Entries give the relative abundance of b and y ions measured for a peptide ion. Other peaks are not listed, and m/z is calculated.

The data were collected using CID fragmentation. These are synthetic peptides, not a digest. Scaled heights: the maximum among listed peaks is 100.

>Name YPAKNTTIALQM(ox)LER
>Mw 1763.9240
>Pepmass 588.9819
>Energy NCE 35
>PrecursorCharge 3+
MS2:
> 175.119 [6] y1
> 209.126 [1] y3²⁺
> 261.123 [3] b2
> 282.644 [1] y4²⁺
> 304.162 [20] y2
> 332.160 [3] b3
> 338.177 [4] b6²⁺
> 346.673 [13] y5²⁺
> 388.701 [10] b7²⁺
> 403.215 [33] y6²⁺
> 417.246 [30] y3
> 438.734 [21] y7²⁺
> 445.243 [21] b8²⁺
> 460.255 [5] b4
> 480.761 [45] b9²⁺
> 495.276 [21] y8²⁺
> 537.303 [43] b10²⁺
> 545.800 [10] y9²⁺
> 564.281 [48] y4
> 574.298 [8] b5
> 596.324 [1] y10²⁺
> 601.332 [19] b11²⁺
> 653.345 [1] y11²⁺
> 674.850 [20] b12²⁺
> 675.346 [24] b6
> 692.340 [100] y5
> 717.393 [4] y12²⁺
> 731.392 [28] b13²⁺
> 752.911 [17] y13²⁺
> 776.394 [16] b7
> 795.913 [45] b14²⁺
> 801.438 [8] y14²⁺
> 805.424 [50] y6
> 876.461 [50] y7
> 889.478 [28] b8
> 960.515 [24] b9
> 989.545 [7] y8
> 1073.599 [8] b10
> 1090.593 [1] y9
> 1201.658 [1] b11
> 1305.683 [1] y11
> 1348.693 [1] b12

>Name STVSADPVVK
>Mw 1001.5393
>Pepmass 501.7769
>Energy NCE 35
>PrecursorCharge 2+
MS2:
> 147.113 [2] y1
> 189.087 [17] b2
> 246.181 [2] y2
> 279.168 [1] y5²⁺
> 288.155 [8] b3
> 345.250 [1] y3
> 358.203 [1] y7²⁺
> 375.187 [13] b4
> 407.737 [62] y8²⁺
> 442.302 [13] y4
> 446.225 [7] b5
> 458.261 [3] y9²⁺
> 557.329 [28] y5
> 561.251 [7] b6
> 628.366 [34] y6
> 658.304 [1] b7
> 715.398 [100] y7
> 757.373 [2] b8
> 814.467 [58] y8
> 856.441 [10] b9
> 915.515 [1] y9

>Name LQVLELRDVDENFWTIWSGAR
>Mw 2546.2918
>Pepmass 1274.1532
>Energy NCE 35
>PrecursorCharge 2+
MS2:
> 390.210 [1] y4
> 454.302 [1] b4
> 576.289 [4] y5
> 583.345 [1] b5
> 591.330 [1] b10²⁺
> 619.309 [1] y10²⁺
> 689.373 [2] y6
> 696.429 [1] b6
> 712.873 [1] b12²⁺
> 741.344 [1] y12²⁺
> 786.407 [1] b13²⁺
> 790.421 [4] y7
> 848.392 [1] y14²⁺
> 852.530 [5] b7
> 879.446 [1] b14²⁺
> 926.442 [1] y15²⁺
> 929.970 [1] b15²⁺
> 967.557 [15] b8
> 976.500 [4] y8
> 982.984 [28] y16²⁺
> 986.512 [1] b16²⁺
> 1047.506 [2] y17²⁺
> 1066.625 [4] b9
> 1079.552 [1] b17²⁺
> 1104.048 [1] y18²⁺
> 1123.068 [1] b18²⁺
> 1123.568 [6] y9
> 1151.579 [1] b19²⁺
> 1153.582 [3] y19²⁺
> 1181.652 [100] b10
> 1187.097 [1] b20²⁺
> 1237.611 [16] y10
> 1310.695 [9] b11
> 1366.654 [88] y11
> 1424.738 [3] b12
> 1481.681 [7] y12
> 1571.806 [3] b13
> 1580.749 [15] y13
> 1695.776 [8] y14
> 1757.886 [3] b14
> 1858.933 [2] b15
> 1964.961 [1] y16
> 1972.017 [3] b16

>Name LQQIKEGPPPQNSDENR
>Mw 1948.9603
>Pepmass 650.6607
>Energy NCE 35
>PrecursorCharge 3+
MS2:
> 242.150 [11] b2
> 267.119 [1] y4²⁺
> 289.162 [1] y2
> 310.635 [1] y5²⁺
> 367.657 [1] y6²⁺
> 370.208 [8] b3
> 399.229 [1] b7²⁺
> 418.204 [2] y3
> 447.756 [1] b8²⁺
> 480.212 [1] y8²⁺
> 483.293 [7] b4
> 496.282 [4] b9²⁺
> 528.739 [11] y9²⁺
> 533.231 [2] y4
> 544.809 [1] b10²⁺
> 577.265 [19] y10²⁺
> 605.776 [7] y11²⁺
> 608.838 [4] b11²⁺
> 611.388 [2] b5
> 620.263 [3] y5
> 665.859 [1] b12²⁺
> 670.297 [4] y12²⁺
> 709.375 [2] b13²⁺
> 734.306 [29] y6
> 734.345 [29] y13²⁺
> 740.430 [2] b6
> 766.889 [1] b14²⁺
> 790.887 [29] y14²⁺
> 797.452 [8] b7
> 831.410 [2] b15²⁺
> 854.916 [100] y15²⁺
> 862.365 [2] y7
> 888.432 [1] b16²⁺
> 894.504 [4] b8
> 918.945 [1] y16²⁺
> 959.418 [11] y8
> 991.557 [1] b9
> 1056.470 [4] y9
> 1088.610 [1] b10
> 1153.523 [1] y10
> 1210.545 [1] y11
> 1216.668 [1] b11
> 1339.587 [1] y12

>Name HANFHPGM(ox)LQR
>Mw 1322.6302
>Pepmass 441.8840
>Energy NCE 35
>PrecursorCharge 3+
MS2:
> 152.092 [1] y2²⁺
> 162.077 [1] b3²⁺
> 175.119 [2] y1
> 209.103 [4] b2
> 235.611 [1] b4²⁺
> 282.152 [1] y4²⁺
> 303.178 [1] y2
> 304.140 [13] b5²⁺
> 310.663 [1] y5²⁺
> 323.146 [1] b3
> 352.667 [1] b6²⁺
> 359.189 [100] y6²⁺
> 381.178 [3] b7²⁺
> 416.262 [4] y3
> 427.719 [5] y7²⁺
> 454.695 [1] b8²⁺
> 470.215 [10] b4
> 501.253 [2] y8²⁺
> 511.237 [3] b9²⁺
> 558.274 [9] y9²⁺
> 563.297 [5] y4
> 593.793 [20] y10²⁺
> 607.274 [41] b5
> 620.318 [5] y5
> 717.371 [18] y6
> 761.348 [1] b7
> 854.430 [1] y7
> 908.383 [1] b8

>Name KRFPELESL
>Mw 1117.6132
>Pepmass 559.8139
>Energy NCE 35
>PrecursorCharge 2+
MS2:
> 219.134 [25] y2
> 265.166 [1] b4²⁺
> 285.203 [8] b2
> 348.177 [3] y3
> 386.229 [15] b6²⁺
> 432.272 [14] b3
> 450.751 [93] b7²⁺
> 461.261 [5] y4
> 494.267 [100] b8²⁺
> 495.766 [1] y8²⁺
> 529.325 [3] b4
> 590.303 [1] y5
> 658.367 [31] b5
> 687.356 [10] y6
> 771.451 [42] b6
> 834.424 [11] y7
> 900.494 [56] b7
> 987.526 [3] b8
> 990.525 [9] y8

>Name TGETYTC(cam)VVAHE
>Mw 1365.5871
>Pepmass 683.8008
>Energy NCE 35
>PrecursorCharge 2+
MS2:
> 285.119 [13] y2
> 288.119 [13] b3
> 356.156 [21] y3
> 389.167 [11] b4
> 408.189 [1] y7²⁺
> 455.225 [38] y4
> 540.245 [3] y9²⁺
> 552.230 [19] b5
> 554.293 [17] y5
> 604.766 [5] y10²⁺
> 610.274 [26] b11²⁺
> 633.277 [2] y11²⁺
> 653.278 [10] b6
> 714.324 [43] y6
> 813.308 [3] b7
> 815.372 [100] y7
> 912.377 [16] b8
> 978.435 [57] y8
> 1011.445 [17] b9
> 1079.483 [49] y9
> 1082.482 [7] b10
> 1208.525 [4] y10
> 1219.541 [1] b11
> 1265.547 [1] y11

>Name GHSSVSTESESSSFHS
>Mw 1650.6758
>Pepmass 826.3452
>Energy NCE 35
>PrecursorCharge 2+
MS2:
> 243.109 [2] y2
> 282.120 [9] b3
> 369.152 [6] b4
> 390.177 [2] y3
> 393.175 [1] b8²⁺
> 434.178 [3] y8²⁺
> 468.220 [19] b5
> 477.209 [8] y4
> 501.212 [2] b10²⁺
> 549.223 [1] y10²⁺
> 555.252 [20] b6
> 564.241 [12] y5
> 588.244 [1] b12²⁺
> 642.273 [4] y12²⁺
> 651.273 [28] y6
> 656.300 [8] b7
> 729.305 [5] y14²⁺
> 773.824 [57] b15²⁺
> 780.316 [13] y7
> 785.342 [26] b8
> 797.834 [2] y15²⁺
> 867.348 [39] y8
> 872.374 [6] b9
> 996.391 [15] y9
> 1001.417 [14] b10
> 1088.449 [8] b11
> 1097.438 [30] y10
> 1175.481 [7] b12
> 1184.470 [100] y11
> 1262.513 [4] b13
> 1283.539 [12] y12
> 1370.571 [39] y13
> 1409.582 [11] b14
> 1457.603 [45] y14

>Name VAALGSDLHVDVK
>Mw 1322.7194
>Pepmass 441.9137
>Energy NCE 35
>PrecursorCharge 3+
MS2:
> 147.113 [1] y1
> 171.113 [9] b2
> 181.108 [1] y3²⁺
> 242.150 [5] b3
> 246.181 [12] y2
> 299.171 [1] y5²⁺
> 355.234 [8] b4
> 355.713 [8] y6²⁺
> 361.208 [1] y3
> 412.255 [1] b5
> 413.227 [1] y7²⁺
> 432.732 [1] b9²⁺
> 456.743 [1] y8²⁺
> 460.277 [1] y4
> 482.267 [1] b10²⁺
> 485.254 [29] y9²⁺
> 499.287 [1] b6
> 541.796 [9] y10²⁺
> 577.314 [100] y11²⁺
> 589.314 [1] b12²⁺
> 597.336 [1] y5
> 612.833 [10] y12²⁺
> 614.314 [2] b7
> 710.420 [1] y6
> 727.398 [1] b8
> 825.446 [1] y7
> 864.457 [1] b9
> 912.479 [1] y8
> 963.526 [1] b10
> 969.500 [1] y9
> 1078.553 [1] b11

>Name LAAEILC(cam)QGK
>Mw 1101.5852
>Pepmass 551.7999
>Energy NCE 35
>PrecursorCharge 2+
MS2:
> 185.128 [19] b2
> 204.134 [6] y2
> 256.166 [11] b3
> 303.157 [1] y5²⁺
> 332.193 [13] y3
> 359.699 [2] y6²⁺
> 385.208 [33] b4
> 424.221 [1] y7²⁺
> 459.739 [40] y8²⁺
> 492.223 [86] y4
> 495.258 [5] y9²⁺
> 498.292 [50] b5
> 605.308 [100] y5
> 611.376 [47] b6
> 718.392 [65] y6
> 771.407 [12] b7
> 847.434 [34] y7
> 899.466 [13] b8
> 918.471 [76] y8
> 956.487 [13] b9
> 989.508 [9] y9

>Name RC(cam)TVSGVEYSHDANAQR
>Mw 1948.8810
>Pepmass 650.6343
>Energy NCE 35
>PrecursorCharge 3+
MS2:
> 259.131 [1] b4²⁺
> 280.151 [1] y5²⁺
> 303.178 [4] y2
> 317.139 [1] b2
> 374.215 [9] y3
> 380.692 [4] b7²⁺
> 406.194 [81] y7²⁺
> 418.187 [3] b3
> 445.213 [4] b8²⁺
> 449.710 [23] y8²⁺
> 488.258 [13] y4
> 517.255 [6] b4
> 531.242 [36] y9²⁺
> 559.295 [59] y5
> 570.261 [8] b10²⁺
> 595.763 [7] y10²⁺
> 604.287 [6] b5
> 638.791 [27] b11²⁺
> 645.297 [100] y11²⁺
> 661.309 [17] b6
> 674.322 [72] y6
> 696.304 [58] b12²⁺
> 717.324 [7] y13²⁺
> 731.823 [29] b13²⁺
> 760.377 [27] b7
> 766.858 [2] y14²⁺
> 788.844 [21] b14²⁺
> 811.381 [49] y7
> 817.382 [5] y15²⁺
> 824.363 [13] b15²⁺
> 888.392 [19] b16²⁺
> 889.420 [84] b8
> 897.397 [15] y16²⁺
> 898.413 [32] y8
> 1052.483 [16] b9
> 1061.476 [11] y9
> 1139.515 [28] b10
> 1190.518 [2] y10
> 1276.574 [1] b11
> 1289.587 [1] y11
> 1346.608 [1] y12
> 1433.640 [1] y13
> 1462.638 [1] b13

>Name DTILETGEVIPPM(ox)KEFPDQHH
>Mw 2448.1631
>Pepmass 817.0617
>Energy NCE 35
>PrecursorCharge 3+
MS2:
> 293.136 [1] y2
> 317.141 [1] y5²⁺
> 330.166 [2] b3
> 390.675 [1] y6²⁺
> 421.194 [2] y3
> 443.250 [2] b4
> 455.196 [1] y7²⁺
> 519.244 [1] y8²⁺
> 536.221 [1] y4
> 572.293 [2] b5
> 592.761 [1] y9²⁺
> 633.274 [7] y5
> 641.288 [2] y10²⁺
> 673.340 [3] b6
> 689.814 [100] y11²⁺
> 730.362 [2] b7
> 746.356 [14] y12²⁺
> 780.342 [4] y6
> 795.890 [14] y13²⁺
> 835.421 [1] b15²⁺
> 859.404 [2] b8
> 860.412 [5] y14²⁺
> 888.922 [23] y15²⁺
> 908.956 [2] b16²⁺
> 909.385 [4] y7
> 939.446 [31] y16²⁺
> 957.482 [3] b17²⁺
> 958.473 [10] b9
> 1003.967 [35] y17²⁺
> 1014.995 [1] b18²⁺
> 1037.480 [1] y8
> 1060.510 [35] y18²⁺
> 1071.557 [15] b10
> 1117.052 [7] y19²⁺
> 1147.554 [2] b20²⁺
> 1167.575 [1] y20²⁺
> 1168.610 [1] b11
> 1184.515 [1] y9
> 1265.662 [1] b12
> 1281.568 [1] y10
> 1378.621 [2] y11
> 1412.698 [1] b13
> 1491.705 [1] y12
> 1540.793 [1] b14
> 1669.835 [1] b15
> 1816.904 [1] b16

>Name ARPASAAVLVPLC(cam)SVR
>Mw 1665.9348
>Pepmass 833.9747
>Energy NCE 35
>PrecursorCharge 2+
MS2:
> 361.219 [4] y3
> 396.235 [2] b4
> 419.251 [2] b9²⁺
> 472.273 [2] y8²⁺
> 483.267 [2] b5
> 517.311 [4] b11²⁺
> 521.807 [1] y9²⁺
> 554.305 [3] b6
> 557.326 [3] y10²⁺
> 573.853 [3] b12²⁺
> 592.845 [2] y11²⁺
> 625.342 [3] b7
> 634.334 [3] y5
> 636.361 [2] y12²⁺
> 697.385 [2] b14²⁺
> 720.406 [14] y14²⁺
> 724.410 [11] b8
> 731.387 [35] y6
> 746.919 [4] b15²⁺
> 798.456 [18] y15²⁺
> 830.455 [1] y7
> 837.494 [8] b9
> 936.562 [59] b10
> 943.539 [24] y8
> 1033.615 [1] b11
> 1042.608 [18] y9
> 1113.645 [16] y10
> 1146.699 [12] b12
> 1184.682 [9] y11
> 1271.714 [10] y12
> 1306.730 [3] b13
> 1439.804 [100] y14
> 1492.830 [12] b15

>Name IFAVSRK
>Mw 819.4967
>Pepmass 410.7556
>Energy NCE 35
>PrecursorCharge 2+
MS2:
> 147.113 [2] y1
> 245.161 [1] y4²⁺
> 261.160 [31] b2
> 280.679 [5] y5²⁺
> 303.214 [2] y2
> 332.197 [12] b3
> 337.703 [1] b6²⁺
> 354.214 [22] y6²⁺
> 390.246 [14] y3
> 431.265 [1] b4
> 489.314 [18] y4
> 518.297 [1] b5
> 560.352 [100] y5
> 674.398 [5] b6
> 707.420 [10] y6